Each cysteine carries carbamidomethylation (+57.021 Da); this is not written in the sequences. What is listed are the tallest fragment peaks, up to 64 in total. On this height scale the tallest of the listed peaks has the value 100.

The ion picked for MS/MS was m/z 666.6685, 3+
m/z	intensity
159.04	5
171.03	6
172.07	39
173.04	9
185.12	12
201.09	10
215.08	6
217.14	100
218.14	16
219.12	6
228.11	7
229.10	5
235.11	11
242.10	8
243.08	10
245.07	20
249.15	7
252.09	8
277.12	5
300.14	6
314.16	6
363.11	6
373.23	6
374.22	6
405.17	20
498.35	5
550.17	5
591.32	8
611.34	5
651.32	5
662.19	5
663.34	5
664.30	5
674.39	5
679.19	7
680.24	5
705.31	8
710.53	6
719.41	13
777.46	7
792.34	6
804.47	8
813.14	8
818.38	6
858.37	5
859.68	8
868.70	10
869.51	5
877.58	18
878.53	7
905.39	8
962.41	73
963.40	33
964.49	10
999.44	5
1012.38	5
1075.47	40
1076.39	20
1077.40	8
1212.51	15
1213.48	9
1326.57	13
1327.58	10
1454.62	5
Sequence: MIEAVQNHIGSLNWGYR[Label:13C(6)15N(4)], probability 99%
PTMs: a heavy SILAC label on R17 | Source protein: Thioredoxin reductase 1, cytoplasmic (TXNRD1, Q16881) | Organism: Homo sapiens
Assignments: imm. W at 159.04; y1 at 185.12; a2 at 217.14; b2 at 245.07; b3 at 374.22; y3 at 405.17; y4 at 591.32; y11^2 at 664.30; y5 at 705.31; y13^2 at 777.46; y14^2 at 813.14; y6 at 818.38; y15-H2O^2 or y15-NH3^2 at 868.70; y15^2 at 877.58; y7 at 905.39; y8 at 962.41; y8 isotope at 963.40; y9 at 1075.47; y9 isotope at 1076.39; y10 at 1212.51; y10 isotope at 1213.48; y11 at 1326.57; y11 isotope at 1327.58; y12 at 1454.62

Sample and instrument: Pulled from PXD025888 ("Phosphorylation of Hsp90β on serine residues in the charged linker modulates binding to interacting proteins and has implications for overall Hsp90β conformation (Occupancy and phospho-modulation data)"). The analysed material came from Homo sapiens. Acquired on Orbitrap Fusion. Fragment m/z values are accurate only to about 0.5.